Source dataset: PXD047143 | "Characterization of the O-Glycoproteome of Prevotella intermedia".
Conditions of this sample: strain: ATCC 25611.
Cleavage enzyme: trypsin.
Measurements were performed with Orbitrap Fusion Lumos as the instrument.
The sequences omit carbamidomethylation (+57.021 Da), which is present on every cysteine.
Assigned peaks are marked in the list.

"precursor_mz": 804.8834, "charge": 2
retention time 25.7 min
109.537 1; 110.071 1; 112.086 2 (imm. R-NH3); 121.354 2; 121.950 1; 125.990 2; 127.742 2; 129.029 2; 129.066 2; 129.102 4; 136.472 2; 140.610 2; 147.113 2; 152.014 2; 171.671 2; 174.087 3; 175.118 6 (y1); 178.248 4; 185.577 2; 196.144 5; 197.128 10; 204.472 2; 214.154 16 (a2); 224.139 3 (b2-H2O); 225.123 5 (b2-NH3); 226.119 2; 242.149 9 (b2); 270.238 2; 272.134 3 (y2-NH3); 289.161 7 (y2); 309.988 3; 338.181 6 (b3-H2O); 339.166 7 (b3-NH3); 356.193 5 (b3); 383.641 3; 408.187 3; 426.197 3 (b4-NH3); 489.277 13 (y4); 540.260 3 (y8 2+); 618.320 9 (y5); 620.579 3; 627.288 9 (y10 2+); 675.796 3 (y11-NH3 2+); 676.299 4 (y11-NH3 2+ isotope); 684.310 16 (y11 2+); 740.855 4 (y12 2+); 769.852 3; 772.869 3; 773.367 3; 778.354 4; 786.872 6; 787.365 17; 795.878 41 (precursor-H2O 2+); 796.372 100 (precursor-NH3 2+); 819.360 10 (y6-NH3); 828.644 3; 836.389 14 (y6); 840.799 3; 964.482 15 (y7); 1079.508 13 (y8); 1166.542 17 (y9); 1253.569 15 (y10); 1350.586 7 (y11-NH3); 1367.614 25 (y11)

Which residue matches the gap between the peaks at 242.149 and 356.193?
Gap: 114.044 | Match: asparagine (N) | Residue mass: 114.043

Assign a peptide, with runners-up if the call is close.
QLNSSDKW[+31.9898]ESINR
Confidence: 90%
Other possibilities: none

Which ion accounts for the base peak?
m/z 796.372 is labelled precursor-NH3 2+, which refers to the whole peptide after loss of ammonia.

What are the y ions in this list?
y1, y2, y4, y5, y6, y7, y8, y9, y10, y11 and y12.

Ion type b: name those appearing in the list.
b2 and b3.

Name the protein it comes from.
Outer membrane protein beta-barrel domain-containing protein (CTM58_01860, A0A2M8TSM4), residues 374 to 386; it is shared, with other genes numbering 9.